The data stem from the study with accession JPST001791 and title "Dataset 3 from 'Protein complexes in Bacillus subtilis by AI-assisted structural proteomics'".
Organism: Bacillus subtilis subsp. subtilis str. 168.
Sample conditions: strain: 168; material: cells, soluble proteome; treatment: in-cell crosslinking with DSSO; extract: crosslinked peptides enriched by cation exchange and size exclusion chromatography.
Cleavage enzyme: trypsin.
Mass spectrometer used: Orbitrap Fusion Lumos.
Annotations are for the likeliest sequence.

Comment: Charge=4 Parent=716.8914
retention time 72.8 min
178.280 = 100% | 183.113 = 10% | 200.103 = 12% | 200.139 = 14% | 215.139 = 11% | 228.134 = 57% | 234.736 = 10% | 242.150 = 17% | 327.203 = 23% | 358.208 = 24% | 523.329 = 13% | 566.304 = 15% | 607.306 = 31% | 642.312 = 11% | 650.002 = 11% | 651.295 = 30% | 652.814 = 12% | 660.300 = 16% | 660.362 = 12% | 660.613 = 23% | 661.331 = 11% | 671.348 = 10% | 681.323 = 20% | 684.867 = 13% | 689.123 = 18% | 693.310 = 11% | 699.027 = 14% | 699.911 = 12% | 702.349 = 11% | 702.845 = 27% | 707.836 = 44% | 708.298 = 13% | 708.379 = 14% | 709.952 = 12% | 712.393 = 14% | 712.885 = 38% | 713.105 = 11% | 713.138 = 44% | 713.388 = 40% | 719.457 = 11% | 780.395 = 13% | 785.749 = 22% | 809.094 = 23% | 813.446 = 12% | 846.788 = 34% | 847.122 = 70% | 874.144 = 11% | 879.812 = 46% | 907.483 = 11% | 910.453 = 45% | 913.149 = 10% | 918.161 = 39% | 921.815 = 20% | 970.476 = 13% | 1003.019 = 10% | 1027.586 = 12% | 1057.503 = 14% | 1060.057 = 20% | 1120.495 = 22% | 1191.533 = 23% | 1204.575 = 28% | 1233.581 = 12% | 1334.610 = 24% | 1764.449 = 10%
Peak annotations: {"y(3)": 358.21, "y(5)": 566.30, "y(8)": 970.48, "y(9)": 1057.50, "y(10)": 1204.58, "y(13)++": 780.40, "y(15)++": 910.45, "y(15)+++": 607.31, "y(16)+++": 650.00, "y(17)++": 1003.02, "y(21)+++": 809.09, "y(22)+++": 846.79, "y(23)+++": 879.81, "b(2)": 228.13, "b(3)": 327.20, "b(10)++": 523.33, "a(2)": 200.14, "parent-H2O++++": 712.39, "y(22)+++ M+1": 847.12}
ID: LNVLAHVLGKPYEIIFSEFQHAPNK, probability 99%
Molecular formula: C135H206N34O35
Theoretical neutral mass: 2863.5385 Da
Intensity explained: 36%
Bond coverage: 12 of 24
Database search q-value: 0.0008
Source protein: 2-oxoglutarate dehydrogenase E1 component (odhA, P23129)
Position in protein: 252-276
Measured neutral mass: 2863.536 Da
Residues the ladder does not order: L1-N2, A5-L8, P11-Y12, E13-I15, E18-Q20, H21-A22, P23-K25